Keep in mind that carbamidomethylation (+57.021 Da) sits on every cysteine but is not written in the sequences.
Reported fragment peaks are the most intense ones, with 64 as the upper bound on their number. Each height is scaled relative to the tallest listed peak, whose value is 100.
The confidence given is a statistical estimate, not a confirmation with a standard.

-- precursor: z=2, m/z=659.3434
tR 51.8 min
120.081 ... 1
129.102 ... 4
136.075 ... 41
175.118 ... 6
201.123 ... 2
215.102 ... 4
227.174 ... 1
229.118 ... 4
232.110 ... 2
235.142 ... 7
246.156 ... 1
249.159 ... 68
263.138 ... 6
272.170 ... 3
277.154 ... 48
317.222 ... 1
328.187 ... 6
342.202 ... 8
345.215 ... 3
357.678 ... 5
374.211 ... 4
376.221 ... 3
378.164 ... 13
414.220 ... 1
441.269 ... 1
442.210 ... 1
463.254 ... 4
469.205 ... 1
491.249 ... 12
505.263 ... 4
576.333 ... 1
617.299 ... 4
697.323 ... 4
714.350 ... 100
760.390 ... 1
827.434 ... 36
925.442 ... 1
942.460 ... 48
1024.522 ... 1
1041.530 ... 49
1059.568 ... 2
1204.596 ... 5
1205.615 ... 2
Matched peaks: 175.118 (y1), 246.156 (y2), 374.211 (y3), 617.299 (y5), 714.350 (y6), 357.678 (y6²⁺), 827.434 (y7), 414.220 (y7²⁺), 942.460 (y8), 1041.530 (y9), 1204.596 (y10), 277.154 (b2), 376.221 (b3), 491.249 (b4), 697.323 (y6-NH3), 925.442 (y8-NH3), 249.159 (a2), 463.254 (a4), 201.123 (internal DL-CO), 215.102 (internal VD), 229.118 (internal DL), 235.142 (internal YV-CO), 263.138 (internal YV), 328.187 (internal VDL), 378.164 (internal YVD), 469.205 (internal PNEQ), 136.075 (imm. Y)
Best match: IYVDLPNEQAR
Posterior probability: 0.99
PTMs: none | Theoretical neutral mass: 1316.6725 Da | Bond coverage: 9 of 10 | Measured neutral mass: 1316.672 Da

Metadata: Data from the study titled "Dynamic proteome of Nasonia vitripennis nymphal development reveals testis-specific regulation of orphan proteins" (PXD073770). This sample is of Nasonia vitripennis origin. The protease here was trypsin. The spectra were recorded on Q Exactive HF.